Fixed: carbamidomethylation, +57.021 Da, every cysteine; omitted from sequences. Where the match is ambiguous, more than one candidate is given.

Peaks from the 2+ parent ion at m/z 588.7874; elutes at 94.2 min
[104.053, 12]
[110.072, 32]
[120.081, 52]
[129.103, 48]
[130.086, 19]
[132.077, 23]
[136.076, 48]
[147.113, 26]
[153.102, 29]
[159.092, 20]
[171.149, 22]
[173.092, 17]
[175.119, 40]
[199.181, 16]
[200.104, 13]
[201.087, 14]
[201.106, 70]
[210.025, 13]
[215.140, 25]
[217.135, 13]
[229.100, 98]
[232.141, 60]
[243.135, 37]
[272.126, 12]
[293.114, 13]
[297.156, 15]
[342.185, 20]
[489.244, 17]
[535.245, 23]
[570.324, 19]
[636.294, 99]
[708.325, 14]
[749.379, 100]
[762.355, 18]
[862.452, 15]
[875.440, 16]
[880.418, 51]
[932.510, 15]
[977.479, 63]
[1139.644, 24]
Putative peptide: [Carbamyl]-GVPMITTSDGR (prob. 85%)
Modifications: carbamylation on the N-terminus; Calculated mass: 1175.5605 Da; Explained intensity: 40%; Backbone bonds with an ion: 7 of 10; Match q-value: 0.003; Residues whose order the peaks leave open: G1-V2, T7-D9
Peak identities: y7 = 749.379 | y6 = 636.294 | y9 = 977.479 | y2 = 232.141 | y8 = 880.418 | y1 = 175.119 | y5 = 535.245 | int(PMI) = 342.185 | y9 2+ = 489.244 | b3 = 297.156 | b2 = 200.104 | imm. M = 104.053

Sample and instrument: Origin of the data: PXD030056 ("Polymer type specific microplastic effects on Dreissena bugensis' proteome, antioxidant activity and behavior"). In terms of species, the sample is from Dreissena rostriformis bugensis. Experimental condition: material: digestive gland. Protease for the digest: trypsin. MS instrument: Q Exactive HF-X.